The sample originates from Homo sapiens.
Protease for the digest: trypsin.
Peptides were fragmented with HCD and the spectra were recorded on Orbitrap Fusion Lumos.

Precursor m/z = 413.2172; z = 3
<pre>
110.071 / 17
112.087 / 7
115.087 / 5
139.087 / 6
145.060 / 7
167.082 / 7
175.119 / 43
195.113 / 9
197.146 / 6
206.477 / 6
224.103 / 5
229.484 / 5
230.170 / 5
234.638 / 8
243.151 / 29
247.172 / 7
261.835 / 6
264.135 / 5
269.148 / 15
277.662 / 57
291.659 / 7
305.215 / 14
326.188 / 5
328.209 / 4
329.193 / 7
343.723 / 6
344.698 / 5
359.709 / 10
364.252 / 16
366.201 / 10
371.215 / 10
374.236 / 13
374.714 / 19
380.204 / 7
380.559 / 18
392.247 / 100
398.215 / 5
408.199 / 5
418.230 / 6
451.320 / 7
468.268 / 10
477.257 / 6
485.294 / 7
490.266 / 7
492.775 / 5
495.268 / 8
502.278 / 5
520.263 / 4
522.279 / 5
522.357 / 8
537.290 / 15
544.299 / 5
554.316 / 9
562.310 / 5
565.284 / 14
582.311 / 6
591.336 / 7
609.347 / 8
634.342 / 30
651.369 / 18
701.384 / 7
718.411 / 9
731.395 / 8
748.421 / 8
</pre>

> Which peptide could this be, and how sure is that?
(+304.21)-SPPS(+79.97)PGRR
Assignment confidence: 99%

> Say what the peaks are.
112.087: imm R-NH3
175.119: y1
195.113: int PP
234.638: y4-NH3^2
243.151: y4^2
277.662: y5-H3PO4^2
305.215: cleaved tag
326.188: y6-H3PO4^2
364.252: a1
371.215: y3-NH3
374.714: y7-H3PO4^2
380.559: precursor-H3PO4^3
392.247: b1
468.268: y4-NH3
485.294: y4
554.316: y5-H3PO4
651.369: y6-H3PO4
748.421: y7-H3PO4

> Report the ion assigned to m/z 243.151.
The peak at m/z 243.151 is y4^2: the last 4 residues (PGRR), charge 2+.

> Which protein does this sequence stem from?
Lamin-B2 (LMNB2, Q03252), residues 2 to 9.

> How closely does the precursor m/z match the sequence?
We calculate m/z 413.2173, so the error is -0.2 ppm.